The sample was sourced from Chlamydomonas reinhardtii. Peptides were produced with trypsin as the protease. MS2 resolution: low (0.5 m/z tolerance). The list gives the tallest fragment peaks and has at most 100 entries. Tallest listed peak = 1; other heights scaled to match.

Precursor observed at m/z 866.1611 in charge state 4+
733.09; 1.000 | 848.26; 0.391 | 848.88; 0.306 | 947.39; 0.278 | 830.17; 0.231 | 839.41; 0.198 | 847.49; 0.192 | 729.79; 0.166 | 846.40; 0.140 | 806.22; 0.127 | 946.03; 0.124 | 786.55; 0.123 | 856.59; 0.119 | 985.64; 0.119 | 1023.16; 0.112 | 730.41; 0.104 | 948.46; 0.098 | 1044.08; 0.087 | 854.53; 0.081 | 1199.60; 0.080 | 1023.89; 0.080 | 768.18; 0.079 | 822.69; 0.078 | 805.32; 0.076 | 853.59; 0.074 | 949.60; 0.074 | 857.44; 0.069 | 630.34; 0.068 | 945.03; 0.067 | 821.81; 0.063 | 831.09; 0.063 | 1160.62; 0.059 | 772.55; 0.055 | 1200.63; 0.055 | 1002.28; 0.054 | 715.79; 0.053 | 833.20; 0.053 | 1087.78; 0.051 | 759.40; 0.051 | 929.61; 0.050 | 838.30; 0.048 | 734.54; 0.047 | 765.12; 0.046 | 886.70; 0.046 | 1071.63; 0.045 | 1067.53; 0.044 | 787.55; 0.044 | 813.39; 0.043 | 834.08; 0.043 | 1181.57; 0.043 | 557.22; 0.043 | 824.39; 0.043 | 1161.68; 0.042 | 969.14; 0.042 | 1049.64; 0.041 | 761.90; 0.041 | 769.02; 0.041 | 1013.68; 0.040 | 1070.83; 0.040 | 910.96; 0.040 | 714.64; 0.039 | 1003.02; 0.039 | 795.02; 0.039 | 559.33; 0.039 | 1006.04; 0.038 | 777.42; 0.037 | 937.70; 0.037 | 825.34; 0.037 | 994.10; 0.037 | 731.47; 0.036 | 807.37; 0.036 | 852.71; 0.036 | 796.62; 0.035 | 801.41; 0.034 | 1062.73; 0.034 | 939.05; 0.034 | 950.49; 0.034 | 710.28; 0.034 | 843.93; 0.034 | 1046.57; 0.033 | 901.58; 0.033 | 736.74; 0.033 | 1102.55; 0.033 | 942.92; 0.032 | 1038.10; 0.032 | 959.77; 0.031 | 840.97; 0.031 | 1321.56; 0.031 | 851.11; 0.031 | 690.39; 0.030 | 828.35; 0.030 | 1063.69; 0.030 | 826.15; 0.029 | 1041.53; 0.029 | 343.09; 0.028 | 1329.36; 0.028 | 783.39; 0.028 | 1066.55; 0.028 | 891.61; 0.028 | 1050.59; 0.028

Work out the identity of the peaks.
848.26: y22-H2O+++
947.39: y9
839.41: b21+++
729.79: b12++
846.40: y8
806.22: b20+++
946.03: y17++
786.55: b13++
856.59: b15-H2O++
1023.16: b17++
948.46: y9 isotope
1199.60: b20-H2O++
805.32: b7
630.34: y6
1160.62: y11
759.40: y7
557.22: b5
1161.68: y11 isotope
559.33: y5
1046.57: y10
1321.56: b11
343.09: b3

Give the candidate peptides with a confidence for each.
RADVDTFPC[Carbamidomethyl]C[Carbamidomethyl]VHLASWEKENVTSEALEAAR
Confidence: 99%

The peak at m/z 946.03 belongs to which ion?
The ion y17++ accounts for m/z 946.03: the last 17 residues (ASWEKENVTSEALEAAR), charge 2+.

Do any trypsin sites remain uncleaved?
The peptide has 2, after R1 and K18.

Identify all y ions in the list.
y5, y6, y7, y8, y9, y10, y11 and y17.